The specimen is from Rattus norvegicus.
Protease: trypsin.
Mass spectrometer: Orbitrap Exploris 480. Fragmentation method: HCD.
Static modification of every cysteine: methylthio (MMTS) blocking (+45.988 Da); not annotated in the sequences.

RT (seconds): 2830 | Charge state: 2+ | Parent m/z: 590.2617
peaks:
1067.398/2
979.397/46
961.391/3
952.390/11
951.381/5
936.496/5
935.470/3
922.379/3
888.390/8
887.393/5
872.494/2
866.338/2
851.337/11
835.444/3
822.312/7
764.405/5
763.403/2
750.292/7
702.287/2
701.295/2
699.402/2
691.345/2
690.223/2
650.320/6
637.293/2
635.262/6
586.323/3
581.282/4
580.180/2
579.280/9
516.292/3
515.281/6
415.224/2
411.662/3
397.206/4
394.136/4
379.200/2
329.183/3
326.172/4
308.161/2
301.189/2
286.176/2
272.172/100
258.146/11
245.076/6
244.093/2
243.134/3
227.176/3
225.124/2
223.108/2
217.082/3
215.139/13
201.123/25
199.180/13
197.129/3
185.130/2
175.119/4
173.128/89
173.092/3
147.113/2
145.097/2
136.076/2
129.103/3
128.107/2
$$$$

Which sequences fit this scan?
TVGATDCVDPR - 0.99

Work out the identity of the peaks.
internal-AT-28 = 145.097; internal-AT = 173.092; a2 = 173.128; y1 = 175.119; b2 = 201.123; internal-TD = 217.082; b3 = 258.146; y2 = 272.172; a4 = 301.189; b4 = 329.183; y5 = 635.262; y6 = 750.292; y7 = 851.337; y8 = 922.379; y9-18 = 961.391; y9 = 979.397

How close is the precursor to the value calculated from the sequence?
m/z calculated: 590.2603. Resulting error: +2.4 ppm.

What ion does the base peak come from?
The identity of the m/z 272.172 peak is y2: the last 2 residues (PR), charge 1+.